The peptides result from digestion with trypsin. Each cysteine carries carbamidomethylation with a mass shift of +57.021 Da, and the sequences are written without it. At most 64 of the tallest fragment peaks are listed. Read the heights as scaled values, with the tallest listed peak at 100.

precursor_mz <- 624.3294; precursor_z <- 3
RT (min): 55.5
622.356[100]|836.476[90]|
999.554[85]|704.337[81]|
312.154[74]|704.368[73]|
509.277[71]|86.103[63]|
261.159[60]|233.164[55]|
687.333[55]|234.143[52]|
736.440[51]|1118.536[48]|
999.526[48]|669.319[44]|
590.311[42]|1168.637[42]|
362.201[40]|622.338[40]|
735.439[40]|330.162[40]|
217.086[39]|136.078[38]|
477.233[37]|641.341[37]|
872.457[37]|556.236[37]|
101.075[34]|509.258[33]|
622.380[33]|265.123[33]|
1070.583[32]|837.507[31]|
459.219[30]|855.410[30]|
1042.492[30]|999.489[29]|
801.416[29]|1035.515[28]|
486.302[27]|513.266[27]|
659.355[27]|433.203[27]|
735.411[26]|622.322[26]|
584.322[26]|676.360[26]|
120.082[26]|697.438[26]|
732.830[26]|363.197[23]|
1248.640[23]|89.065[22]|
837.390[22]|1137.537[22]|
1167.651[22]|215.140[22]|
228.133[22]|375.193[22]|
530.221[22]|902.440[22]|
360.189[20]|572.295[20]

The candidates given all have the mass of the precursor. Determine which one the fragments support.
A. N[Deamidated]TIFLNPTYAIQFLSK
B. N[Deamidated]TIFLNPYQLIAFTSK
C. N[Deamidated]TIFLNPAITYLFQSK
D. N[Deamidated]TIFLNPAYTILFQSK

Option: D; peptide: N[Deamidated]TIFLNPAYTILFQSK. A count of matched b and y ions gives 13 for A, 11 for B, 16 for C and 19 for D.

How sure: 98%
Peak identities:
120.082,F immonium
136.078,Y immonium
215.140,internal-TI
217.086,b2
228.133,internal-LN
233.164,internal-IF-28
234.143,y2
261.159,internal-IF
312.154,b3-18
330.162,b3
362.201,y3
459.219,b4-18
477.233,b4
509.277,y4
584.322,y10^2+
590.311,b5
622.356,y5
641.341,y11^2+
687.333,b6-17
704.368,b6
735.439,y6
801.416,b7
836.476,y7
855.410,b8-17
872.457,b8
999.554,y8
1035.515,b9
1070.583,y9
1118.536,b10-18
1167.651,y10